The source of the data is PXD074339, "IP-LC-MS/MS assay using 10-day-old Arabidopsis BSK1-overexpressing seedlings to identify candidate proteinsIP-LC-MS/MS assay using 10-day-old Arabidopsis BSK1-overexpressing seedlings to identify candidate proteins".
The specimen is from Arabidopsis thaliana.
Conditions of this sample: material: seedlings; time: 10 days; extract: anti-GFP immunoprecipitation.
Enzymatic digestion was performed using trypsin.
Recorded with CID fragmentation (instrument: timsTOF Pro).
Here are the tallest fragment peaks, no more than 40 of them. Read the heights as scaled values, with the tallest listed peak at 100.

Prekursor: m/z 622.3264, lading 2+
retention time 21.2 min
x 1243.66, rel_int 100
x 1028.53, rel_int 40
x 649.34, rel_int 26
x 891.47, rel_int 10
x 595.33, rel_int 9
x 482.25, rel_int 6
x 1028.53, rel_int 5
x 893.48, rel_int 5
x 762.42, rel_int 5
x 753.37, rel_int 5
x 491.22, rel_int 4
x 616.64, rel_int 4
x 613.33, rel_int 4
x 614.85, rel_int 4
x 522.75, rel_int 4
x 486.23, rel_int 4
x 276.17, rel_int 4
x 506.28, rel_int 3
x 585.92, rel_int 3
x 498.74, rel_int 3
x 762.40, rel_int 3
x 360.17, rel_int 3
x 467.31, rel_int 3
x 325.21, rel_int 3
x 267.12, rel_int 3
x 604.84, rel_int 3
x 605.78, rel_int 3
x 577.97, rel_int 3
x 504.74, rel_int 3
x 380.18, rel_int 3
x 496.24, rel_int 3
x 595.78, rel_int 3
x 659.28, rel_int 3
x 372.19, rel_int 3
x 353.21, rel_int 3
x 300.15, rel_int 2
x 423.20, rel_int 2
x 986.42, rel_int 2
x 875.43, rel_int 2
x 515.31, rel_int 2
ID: SKHELPFETR
Probability correct: 99%
Next best: -
Formula: C55H86N16O17
Theoretical neutral mass: 1242.6357 Da
Cleavages seen: 5 of 9
Labelled peaks:
ion	m/z
precursor	1243.66
y8	1028.53
y5	649.34
y7	891.47
b5	595.33
y6	762.42
precursor-H2O 2+	613.33
y2	276.17